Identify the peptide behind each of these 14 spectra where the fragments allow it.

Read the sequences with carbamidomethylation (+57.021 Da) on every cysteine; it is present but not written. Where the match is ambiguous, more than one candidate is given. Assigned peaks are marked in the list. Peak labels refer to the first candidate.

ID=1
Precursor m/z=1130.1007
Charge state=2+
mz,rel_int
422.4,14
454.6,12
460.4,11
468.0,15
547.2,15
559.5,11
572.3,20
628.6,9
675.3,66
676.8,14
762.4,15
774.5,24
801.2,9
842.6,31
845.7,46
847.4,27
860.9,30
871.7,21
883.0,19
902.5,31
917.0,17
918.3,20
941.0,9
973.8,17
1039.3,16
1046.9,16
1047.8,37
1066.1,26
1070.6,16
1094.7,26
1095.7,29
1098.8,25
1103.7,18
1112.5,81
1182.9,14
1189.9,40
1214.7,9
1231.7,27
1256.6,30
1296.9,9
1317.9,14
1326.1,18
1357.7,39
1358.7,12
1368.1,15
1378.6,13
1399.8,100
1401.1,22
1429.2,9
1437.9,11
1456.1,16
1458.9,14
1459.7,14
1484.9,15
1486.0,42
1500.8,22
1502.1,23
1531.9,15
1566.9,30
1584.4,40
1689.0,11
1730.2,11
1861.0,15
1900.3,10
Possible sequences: not identified
Precursor neutral mass: 2258.187 Da

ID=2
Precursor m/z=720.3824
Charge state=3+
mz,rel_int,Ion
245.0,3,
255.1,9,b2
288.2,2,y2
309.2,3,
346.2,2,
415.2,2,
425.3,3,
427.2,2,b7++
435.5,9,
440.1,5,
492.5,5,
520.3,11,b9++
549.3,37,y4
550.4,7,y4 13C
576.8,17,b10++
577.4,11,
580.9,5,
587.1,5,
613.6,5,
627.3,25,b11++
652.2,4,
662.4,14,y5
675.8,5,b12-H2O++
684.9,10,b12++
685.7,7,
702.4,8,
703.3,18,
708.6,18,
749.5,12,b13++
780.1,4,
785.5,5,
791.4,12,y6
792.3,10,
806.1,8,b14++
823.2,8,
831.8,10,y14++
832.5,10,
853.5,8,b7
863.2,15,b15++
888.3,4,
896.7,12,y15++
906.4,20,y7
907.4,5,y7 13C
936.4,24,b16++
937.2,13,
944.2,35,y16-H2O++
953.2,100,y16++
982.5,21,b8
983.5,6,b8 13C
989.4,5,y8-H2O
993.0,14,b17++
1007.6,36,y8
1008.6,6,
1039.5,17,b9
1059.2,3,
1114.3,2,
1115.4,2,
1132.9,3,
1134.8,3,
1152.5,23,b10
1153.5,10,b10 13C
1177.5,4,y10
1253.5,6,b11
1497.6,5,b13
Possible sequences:
#1 (+26.02)-VELESRLEGLTDEINFLR (prob. 80%)
#2 something else (prob. 20%)
Precursor neutral mass: 2158.125 Da

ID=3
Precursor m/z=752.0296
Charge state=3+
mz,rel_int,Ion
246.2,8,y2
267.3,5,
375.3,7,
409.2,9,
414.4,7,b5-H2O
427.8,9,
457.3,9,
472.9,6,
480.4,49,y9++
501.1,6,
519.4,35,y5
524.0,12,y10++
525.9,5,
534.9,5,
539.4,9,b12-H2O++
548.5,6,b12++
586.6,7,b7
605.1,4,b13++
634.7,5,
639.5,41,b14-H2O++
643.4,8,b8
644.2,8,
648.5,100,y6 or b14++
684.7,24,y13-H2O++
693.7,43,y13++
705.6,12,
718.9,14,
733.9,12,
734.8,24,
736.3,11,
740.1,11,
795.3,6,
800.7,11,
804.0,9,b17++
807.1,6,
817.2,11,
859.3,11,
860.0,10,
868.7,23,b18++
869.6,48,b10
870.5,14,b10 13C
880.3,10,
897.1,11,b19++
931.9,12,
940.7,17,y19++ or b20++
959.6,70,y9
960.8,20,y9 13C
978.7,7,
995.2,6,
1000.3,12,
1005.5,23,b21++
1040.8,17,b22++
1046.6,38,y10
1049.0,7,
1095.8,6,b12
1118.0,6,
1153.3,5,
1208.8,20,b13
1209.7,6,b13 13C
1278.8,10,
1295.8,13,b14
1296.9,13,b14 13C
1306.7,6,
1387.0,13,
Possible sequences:
#1 (+26.02)-HGGPGPGGPEPELSPITEGSEAR (prob. 75%)
#2 something else (prob. 25%)
Precursor neutral mass: 2253.067 Da

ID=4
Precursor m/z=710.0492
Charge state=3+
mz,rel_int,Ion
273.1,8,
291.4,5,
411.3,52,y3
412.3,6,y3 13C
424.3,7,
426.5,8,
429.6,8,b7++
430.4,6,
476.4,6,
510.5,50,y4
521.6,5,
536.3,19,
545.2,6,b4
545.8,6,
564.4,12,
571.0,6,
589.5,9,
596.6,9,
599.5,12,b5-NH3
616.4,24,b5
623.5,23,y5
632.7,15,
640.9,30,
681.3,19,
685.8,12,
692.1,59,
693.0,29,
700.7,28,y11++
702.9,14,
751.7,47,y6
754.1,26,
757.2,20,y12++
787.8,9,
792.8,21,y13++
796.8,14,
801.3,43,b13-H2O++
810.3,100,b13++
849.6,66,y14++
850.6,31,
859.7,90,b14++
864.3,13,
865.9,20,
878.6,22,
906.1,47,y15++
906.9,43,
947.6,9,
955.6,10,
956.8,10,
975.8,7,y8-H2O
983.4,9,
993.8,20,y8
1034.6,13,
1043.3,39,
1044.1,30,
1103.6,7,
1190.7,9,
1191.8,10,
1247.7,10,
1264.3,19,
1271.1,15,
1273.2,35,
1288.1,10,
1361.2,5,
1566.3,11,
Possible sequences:
#1 (+26.02)-QYINAIKDYELQLVTYK (prob. 80%)
#2 something else (prob. 20%)
Precursor neutral mass: 2127.126 Da

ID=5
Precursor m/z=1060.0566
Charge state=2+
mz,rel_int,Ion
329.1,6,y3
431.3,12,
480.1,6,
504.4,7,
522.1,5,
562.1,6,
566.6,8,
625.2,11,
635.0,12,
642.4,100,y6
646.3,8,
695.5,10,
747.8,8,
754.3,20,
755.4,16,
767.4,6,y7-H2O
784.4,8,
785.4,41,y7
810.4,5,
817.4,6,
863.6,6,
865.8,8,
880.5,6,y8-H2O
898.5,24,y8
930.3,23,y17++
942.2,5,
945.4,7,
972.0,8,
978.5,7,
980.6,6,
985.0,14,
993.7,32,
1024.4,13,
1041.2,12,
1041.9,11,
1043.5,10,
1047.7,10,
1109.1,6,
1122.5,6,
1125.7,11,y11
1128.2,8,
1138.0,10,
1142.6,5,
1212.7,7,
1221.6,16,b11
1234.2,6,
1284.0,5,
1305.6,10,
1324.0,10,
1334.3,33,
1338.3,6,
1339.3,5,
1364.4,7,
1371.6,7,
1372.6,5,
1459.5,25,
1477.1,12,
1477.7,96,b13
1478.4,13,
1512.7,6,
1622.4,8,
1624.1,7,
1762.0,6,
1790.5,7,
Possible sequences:
#1 FLEVQYLTGGLIE(+14.02)PDTPGR (prob. 40%)
#2 something else (prob. 60%)
Precursor neutral mass: 2118.099 Da

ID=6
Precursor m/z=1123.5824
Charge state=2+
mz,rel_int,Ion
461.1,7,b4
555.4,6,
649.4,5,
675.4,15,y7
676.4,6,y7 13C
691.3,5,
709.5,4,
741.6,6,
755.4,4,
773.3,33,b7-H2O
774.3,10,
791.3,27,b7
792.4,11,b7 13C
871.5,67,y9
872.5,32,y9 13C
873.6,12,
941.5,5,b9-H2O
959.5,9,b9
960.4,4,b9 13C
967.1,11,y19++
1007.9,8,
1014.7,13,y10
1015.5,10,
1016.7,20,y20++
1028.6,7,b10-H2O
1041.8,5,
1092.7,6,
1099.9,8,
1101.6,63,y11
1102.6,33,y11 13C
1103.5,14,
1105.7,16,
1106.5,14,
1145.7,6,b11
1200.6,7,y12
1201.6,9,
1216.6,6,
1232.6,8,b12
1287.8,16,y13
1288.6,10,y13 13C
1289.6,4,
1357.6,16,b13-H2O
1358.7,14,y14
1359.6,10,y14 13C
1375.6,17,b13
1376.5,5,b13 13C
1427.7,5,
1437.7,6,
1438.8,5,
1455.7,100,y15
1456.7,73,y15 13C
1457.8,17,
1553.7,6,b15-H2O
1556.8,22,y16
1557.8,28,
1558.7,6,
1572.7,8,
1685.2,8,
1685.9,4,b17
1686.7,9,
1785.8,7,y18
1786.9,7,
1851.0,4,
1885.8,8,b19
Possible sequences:
#1 DVVM(+15.99)TQTPASVSE(+14.02)PVGGTVTIK (prob. 90%)
Chemical formula: C96H164N24O35S
Matched intensity: 73%
Precursor neutral mass: 2245.150 Da

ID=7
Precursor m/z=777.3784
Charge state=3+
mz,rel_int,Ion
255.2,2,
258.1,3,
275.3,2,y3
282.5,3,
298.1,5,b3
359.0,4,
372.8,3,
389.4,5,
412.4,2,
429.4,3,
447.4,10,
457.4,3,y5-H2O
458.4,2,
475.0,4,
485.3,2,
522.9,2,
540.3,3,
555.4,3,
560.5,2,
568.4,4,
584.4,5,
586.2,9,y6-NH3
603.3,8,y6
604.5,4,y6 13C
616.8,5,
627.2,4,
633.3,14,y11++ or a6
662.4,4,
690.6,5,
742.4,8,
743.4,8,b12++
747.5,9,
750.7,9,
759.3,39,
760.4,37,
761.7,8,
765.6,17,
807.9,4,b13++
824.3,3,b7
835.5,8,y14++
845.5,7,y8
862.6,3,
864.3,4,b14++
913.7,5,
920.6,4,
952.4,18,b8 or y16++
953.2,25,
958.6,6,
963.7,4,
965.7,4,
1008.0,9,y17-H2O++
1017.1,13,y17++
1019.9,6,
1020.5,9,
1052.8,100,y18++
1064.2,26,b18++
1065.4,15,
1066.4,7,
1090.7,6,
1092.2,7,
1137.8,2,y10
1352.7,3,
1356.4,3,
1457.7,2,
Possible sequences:
#1 (+26.02)-AEAESM(+15.99)YQIKYEELQSLAGK (prob. 85%)
#2 something else (prob. 15%)
Matched intensity: 44%
Protein's organism: Homo sapiens
Precursor neutral mass: 2329.113 Da

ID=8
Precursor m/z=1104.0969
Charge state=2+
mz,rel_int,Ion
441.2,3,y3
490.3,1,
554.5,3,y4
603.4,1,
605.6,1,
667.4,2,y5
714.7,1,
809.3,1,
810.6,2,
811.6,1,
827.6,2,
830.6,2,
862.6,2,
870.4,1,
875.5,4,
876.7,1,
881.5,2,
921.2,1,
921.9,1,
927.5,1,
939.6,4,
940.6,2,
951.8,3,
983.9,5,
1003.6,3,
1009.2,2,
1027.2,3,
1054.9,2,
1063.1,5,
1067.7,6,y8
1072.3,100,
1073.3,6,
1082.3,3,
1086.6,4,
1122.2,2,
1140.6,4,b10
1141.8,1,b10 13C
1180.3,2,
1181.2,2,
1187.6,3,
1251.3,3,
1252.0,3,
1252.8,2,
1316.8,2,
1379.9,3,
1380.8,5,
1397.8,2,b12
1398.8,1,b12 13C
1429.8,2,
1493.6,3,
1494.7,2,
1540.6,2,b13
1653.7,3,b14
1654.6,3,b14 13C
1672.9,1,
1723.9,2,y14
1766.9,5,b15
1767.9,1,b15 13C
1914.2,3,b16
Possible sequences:
#1 LQLETEIEALKEE(+14.02)LLFM(+15.99)K (prob. 85%)
#2 something else (prob. 15%)
Chemical formula: C100H167N21O32S
Matched intensity: 17%
Protein's organism: Homo sapiens
Precursor neutral mass: 2206.179 Da

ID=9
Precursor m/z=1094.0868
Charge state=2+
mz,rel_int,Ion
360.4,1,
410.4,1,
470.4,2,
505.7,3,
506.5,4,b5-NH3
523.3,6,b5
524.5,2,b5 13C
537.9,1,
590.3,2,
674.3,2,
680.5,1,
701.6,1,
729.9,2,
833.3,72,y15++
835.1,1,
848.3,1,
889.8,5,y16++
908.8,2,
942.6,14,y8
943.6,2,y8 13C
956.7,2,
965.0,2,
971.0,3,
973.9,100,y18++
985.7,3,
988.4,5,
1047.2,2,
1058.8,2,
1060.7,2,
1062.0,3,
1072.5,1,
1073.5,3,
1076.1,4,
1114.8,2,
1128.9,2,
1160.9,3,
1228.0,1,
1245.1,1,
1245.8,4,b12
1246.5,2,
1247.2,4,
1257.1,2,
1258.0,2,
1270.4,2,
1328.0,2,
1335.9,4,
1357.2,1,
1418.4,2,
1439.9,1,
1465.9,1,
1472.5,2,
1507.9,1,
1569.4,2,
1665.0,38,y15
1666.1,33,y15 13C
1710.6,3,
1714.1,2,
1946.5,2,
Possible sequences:
#1 LQPALPPE(+14.02)AQSVPELEEVAR (prob. 35%)
#2 something else (prob. 65%)
Precursor neutral mass: 2186.159 Da

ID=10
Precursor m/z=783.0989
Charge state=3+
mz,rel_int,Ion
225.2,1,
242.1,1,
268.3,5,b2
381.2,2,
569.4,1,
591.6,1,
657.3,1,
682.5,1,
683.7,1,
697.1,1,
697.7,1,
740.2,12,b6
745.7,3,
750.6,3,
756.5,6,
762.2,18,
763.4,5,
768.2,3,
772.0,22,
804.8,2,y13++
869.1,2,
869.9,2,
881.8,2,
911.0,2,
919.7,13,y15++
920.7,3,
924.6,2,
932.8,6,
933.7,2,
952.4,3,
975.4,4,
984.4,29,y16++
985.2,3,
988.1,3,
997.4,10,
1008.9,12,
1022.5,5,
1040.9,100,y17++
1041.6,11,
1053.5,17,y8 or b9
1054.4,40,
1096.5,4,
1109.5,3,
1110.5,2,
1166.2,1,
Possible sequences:
#1 (+26.02)-LQLETEIEALKEELLFM(+15.99)KK (prob. 85%)
#2 something else (prob. 15%)
Matched intensity: 48%
Protein's organism: Homo sapiens
Precursor neutral mass: 2346.275 Da

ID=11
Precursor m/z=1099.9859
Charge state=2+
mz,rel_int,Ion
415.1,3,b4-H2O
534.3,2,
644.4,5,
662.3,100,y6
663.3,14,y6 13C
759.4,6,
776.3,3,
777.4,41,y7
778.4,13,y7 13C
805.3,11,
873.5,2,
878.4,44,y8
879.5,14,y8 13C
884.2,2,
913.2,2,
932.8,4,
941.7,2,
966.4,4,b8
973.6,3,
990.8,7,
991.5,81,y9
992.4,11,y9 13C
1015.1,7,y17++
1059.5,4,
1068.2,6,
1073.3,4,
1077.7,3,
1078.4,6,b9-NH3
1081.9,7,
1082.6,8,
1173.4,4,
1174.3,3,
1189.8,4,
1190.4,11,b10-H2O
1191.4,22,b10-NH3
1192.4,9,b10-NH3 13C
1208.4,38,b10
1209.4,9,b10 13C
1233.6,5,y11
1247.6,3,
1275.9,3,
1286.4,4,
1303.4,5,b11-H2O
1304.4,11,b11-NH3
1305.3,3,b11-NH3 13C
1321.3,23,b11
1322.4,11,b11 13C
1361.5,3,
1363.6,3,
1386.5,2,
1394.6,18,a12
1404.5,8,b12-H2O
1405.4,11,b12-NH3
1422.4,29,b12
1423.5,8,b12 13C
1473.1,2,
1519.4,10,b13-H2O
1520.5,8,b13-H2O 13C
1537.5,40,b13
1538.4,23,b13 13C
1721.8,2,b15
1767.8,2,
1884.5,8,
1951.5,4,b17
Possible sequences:
#1 GLFDE(+14.02)EM(+15.99)NEILTDPSDDTK (prob. 25%)
#2 GLFDEE(+14.02)M(+15.99)NEILTDPSDDTK (prob. 25%)
#3 GLFDEEM(+15.99)NE(+14.02)ILTDPSDDTK (prob. 25%)
#4 something else (prob. 25%)
The peaks do not settle the modification site.
Protein's organism: Homo sapiens
Precursor neutral mass: 2197.957 Da

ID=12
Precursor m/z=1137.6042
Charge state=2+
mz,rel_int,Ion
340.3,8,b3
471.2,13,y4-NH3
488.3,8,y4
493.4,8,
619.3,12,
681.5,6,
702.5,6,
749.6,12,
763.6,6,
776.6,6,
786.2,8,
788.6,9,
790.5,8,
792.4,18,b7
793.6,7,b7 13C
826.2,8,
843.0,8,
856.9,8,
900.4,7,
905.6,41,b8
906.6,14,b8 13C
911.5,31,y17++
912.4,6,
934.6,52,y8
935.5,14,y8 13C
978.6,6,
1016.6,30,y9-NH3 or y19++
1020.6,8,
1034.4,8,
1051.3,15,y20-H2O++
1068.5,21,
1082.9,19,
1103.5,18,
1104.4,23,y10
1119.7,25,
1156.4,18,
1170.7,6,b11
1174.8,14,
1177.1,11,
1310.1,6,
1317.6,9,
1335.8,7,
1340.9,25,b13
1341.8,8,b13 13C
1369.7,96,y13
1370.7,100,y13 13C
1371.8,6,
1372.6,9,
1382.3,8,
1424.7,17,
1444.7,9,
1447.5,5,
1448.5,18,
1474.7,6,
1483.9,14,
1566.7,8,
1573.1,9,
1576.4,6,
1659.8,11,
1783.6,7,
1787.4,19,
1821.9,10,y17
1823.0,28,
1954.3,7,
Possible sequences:
#1 (+26.02)-ESPIPIEIPPAAVPSYVPESR (prob. 40%)
#2 something else (prob. 60%)
Precursor neutral mass: 2273.194 Da

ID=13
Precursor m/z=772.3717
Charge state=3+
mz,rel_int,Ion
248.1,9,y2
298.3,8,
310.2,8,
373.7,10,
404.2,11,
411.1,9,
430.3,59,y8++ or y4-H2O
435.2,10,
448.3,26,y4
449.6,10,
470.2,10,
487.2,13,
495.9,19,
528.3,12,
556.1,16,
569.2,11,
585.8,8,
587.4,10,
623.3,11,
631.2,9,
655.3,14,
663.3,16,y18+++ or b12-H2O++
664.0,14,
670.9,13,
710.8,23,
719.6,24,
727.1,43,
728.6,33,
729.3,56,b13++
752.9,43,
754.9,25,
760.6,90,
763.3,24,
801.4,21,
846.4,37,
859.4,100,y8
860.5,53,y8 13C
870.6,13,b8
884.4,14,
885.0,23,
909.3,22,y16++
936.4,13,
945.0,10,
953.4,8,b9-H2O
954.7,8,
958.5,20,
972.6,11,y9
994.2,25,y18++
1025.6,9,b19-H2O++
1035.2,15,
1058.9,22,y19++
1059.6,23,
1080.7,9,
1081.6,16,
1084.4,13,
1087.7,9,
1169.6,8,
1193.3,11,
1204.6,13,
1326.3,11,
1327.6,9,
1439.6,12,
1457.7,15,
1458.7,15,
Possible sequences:
#1 QAEVANQETKEDLPAENGE(+14.02)TK (prob. 20%)
#2 QAEVANQETKEDLPAE(+14.02)NGETK (prob. 20%)
#3 something else (prob. 60%)
The peaks do not settle the modification site.
Precursor neutral mass: 2314.093 Da

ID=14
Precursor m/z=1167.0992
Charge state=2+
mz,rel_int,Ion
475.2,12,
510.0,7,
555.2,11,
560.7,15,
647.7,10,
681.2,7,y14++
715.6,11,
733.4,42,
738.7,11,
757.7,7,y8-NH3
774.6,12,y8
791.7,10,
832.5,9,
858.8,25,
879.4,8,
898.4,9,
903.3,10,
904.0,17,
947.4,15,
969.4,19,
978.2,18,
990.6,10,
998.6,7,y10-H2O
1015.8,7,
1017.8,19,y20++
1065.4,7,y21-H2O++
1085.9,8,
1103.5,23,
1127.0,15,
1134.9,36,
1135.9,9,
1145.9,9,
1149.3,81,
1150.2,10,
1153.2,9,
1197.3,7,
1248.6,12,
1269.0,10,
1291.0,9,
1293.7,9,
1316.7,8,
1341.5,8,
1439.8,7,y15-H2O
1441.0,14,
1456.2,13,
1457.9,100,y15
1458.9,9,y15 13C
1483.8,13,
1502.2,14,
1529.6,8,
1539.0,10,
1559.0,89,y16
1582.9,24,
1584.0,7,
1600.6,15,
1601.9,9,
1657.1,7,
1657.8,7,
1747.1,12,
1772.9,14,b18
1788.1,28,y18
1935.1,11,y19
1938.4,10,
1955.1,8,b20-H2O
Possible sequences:
#1 ADIVM(+15.99)TQTPASVSEP(+15.99)VGGTVTIK (prob. 35%)
#2 something else (prob. 65%)
Precursor neutral mass: 2332.184 Da

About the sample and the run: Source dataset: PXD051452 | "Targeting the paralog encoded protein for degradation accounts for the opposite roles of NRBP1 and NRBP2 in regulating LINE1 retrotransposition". Organism(s): Homo sapiens. Digestion: trypsin. Fragment masses are of low resolution, good to about 0.5 m/z.